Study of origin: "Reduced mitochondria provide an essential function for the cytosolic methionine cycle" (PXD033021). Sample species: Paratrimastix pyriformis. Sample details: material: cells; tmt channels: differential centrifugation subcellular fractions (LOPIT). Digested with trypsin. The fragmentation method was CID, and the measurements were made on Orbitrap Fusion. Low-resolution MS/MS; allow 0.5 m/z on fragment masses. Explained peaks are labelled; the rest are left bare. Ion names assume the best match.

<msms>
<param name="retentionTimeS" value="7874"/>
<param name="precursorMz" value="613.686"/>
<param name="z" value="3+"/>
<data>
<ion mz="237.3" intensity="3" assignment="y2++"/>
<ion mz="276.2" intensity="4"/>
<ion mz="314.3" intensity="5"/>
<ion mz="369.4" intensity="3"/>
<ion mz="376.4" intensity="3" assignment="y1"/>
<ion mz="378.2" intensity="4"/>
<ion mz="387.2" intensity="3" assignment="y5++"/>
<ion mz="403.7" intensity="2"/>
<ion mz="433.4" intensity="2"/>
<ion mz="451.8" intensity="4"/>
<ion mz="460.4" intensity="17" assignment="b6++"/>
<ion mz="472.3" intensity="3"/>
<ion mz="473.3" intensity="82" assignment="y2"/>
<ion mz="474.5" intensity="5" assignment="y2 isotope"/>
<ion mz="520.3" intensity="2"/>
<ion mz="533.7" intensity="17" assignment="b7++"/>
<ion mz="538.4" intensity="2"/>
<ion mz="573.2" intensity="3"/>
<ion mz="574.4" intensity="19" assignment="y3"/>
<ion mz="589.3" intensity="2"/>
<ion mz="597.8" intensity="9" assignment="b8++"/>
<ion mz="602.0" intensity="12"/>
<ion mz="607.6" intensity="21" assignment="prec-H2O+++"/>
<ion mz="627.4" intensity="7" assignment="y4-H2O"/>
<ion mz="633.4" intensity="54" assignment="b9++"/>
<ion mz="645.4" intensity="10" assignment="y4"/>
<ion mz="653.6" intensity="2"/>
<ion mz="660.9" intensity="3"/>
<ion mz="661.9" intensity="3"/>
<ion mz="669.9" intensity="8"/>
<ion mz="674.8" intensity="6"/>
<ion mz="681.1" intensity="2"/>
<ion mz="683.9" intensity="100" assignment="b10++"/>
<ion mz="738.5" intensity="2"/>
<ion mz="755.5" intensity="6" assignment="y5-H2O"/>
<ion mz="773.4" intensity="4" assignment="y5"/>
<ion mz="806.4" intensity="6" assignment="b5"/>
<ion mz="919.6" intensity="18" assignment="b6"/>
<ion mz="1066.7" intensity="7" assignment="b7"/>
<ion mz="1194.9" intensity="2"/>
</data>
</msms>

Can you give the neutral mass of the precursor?
1838.036 Da, found by subtracting 1.00728 from the m/z and multiplying the difference by 3.

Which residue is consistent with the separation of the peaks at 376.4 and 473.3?
The gap is 96.9, which matches proline (P), residue mass 97.1.

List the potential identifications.
(+229.16)-SVFENLFQATPK(+229.16)
Confidence in the match: 99%
Not ruled out: n/a